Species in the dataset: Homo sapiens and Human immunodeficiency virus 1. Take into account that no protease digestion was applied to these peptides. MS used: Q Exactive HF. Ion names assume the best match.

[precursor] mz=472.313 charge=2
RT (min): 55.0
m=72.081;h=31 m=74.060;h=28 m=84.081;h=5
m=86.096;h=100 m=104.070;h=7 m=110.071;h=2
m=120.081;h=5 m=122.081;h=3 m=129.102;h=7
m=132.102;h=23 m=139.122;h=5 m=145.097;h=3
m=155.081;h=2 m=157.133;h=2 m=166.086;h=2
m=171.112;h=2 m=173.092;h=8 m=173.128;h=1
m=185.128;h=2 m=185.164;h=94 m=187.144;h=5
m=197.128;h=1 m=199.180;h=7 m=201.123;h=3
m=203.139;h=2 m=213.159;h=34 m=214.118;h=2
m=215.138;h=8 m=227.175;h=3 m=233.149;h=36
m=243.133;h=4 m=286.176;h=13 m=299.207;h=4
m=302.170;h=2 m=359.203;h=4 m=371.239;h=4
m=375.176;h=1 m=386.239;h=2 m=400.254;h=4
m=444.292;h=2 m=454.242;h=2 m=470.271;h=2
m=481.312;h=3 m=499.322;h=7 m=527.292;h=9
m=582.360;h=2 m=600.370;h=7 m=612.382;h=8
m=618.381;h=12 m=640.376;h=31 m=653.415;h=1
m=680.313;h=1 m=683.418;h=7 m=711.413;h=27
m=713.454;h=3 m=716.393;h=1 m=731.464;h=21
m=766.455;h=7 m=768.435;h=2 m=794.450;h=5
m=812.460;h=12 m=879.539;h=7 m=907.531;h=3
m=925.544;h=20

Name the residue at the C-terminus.
Leucine or isoleucine [L/I].

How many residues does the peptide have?
Residues: 9.

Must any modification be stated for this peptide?
No modifications to list.

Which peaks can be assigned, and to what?
72.08 (Imm-V), 74.06 (Imm-T), 84.08 (Imm-K-NH3), 86.10 (Imm-L/I), 132.10 (y1), 171.11 (internal IG), 173.13 (internal TV-CO), 185.16 (a2), 199.18 (internal II-CO), 201.12 (internal TV), 213.16 (b2), 215.14 (y2-H2O), 227.18 (internal II), 233.15 (y2), 299.21 (internal IGK), 302.17 (internal TVT), 386.24 (internal GKTV), 400.25 (internal IGKT), 600.37 (y6-H2O), 618.38 (y6), 713.45 (y7-H2O), 731.46 (y7)

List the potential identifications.
VIIGKTVTL
Posterior probability: 98%

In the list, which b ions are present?
b2.